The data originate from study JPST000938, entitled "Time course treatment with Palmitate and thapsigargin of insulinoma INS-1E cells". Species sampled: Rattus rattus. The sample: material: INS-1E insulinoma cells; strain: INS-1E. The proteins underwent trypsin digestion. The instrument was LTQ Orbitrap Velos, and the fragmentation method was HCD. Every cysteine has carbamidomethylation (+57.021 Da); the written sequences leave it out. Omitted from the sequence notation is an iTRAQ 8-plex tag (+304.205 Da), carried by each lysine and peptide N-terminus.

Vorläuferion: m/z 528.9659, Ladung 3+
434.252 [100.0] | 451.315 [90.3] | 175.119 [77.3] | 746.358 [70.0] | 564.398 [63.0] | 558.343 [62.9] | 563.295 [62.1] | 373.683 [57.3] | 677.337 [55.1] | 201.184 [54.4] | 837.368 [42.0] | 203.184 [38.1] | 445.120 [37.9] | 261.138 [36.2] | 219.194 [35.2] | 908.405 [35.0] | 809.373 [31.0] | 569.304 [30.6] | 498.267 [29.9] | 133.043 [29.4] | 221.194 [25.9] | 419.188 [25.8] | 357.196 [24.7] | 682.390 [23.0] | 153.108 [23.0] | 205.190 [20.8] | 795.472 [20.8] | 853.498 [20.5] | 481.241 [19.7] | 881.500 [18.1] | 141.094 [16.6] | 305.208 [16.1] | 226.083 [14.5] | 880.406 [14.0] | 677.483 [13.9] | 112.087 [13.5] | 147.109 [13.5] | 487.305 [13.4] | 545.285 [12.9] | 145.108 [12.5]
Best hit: EENCAILK
Confidence: 0.99
Other contenders: none
Modifications: only the fixed ones
Formula: C54[13C]14H117N17[15N]2O21S
Calculated mass: 1583.8803 Da
Precursor error: -2.8 ppm
Intensity explained: 40%
Bonds covered: 7 of 7
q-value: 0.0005
Source protein: Thimet oligopeptidase (Thop1, P24155)
Observed mass: 1583.876 Da
Assignments: y1 at 451.315, y2 at 564.398, y3 at 677.483, b1 at 434.252, b2 at 563.295, b3 at 677.337, b4 at 837.368, b5 at 908.405, b2-H2O at 545.285, a4 at 809.373, a5 at 880.406, C(cam) immonium at 133.043, tag ion at 305.208